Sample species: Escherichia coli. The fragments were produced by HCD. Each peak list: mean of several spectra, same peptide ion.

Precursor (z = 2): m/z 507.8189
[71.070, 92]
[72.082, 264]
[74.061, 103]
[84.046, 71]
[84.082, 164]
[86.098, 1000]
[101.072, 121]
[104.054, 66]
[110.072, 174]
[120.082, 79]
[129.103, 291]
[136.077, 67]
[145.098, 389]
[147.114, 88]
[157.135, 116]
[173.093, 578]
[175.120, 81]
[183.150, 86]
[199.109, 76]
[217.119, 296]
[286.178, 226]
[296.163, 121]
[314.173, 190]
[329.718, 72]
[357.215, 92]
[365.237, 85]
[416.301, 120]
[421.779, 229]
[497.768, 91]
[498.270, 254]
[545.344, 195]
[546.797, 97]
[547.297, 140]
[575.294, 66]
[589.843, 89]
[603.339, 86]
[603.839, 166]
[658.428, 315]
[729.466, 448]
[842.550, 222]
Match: TALAIELRK
Conf.: almost certain
Alternative assignments: -
Modifications: none | Molecular formula: C45H83N13O13 | Intensity explained: 67% | Protein match: tRNA dimethylallyltransferase (miaA, P16384) | Order taken from the database: T1-A2, L7-R8
Fragment ions:
a1	74.061
imm. E-H2O	84.046
imm. K-NH3	84.082
imm. L/I	86.098
y1-H2O	129.103
a2	145.098
y1	147.114
b2	173.093
b3	286.178
internal AIE-H2O	296.163
internal AIE	314.173
y5²⁺	329.718
b4	357.215
y6²⁺	365.237
y3	416.301
y7²⁺	421.779
y4	545.344
y5	658.428
y6	729.466
y7	842.550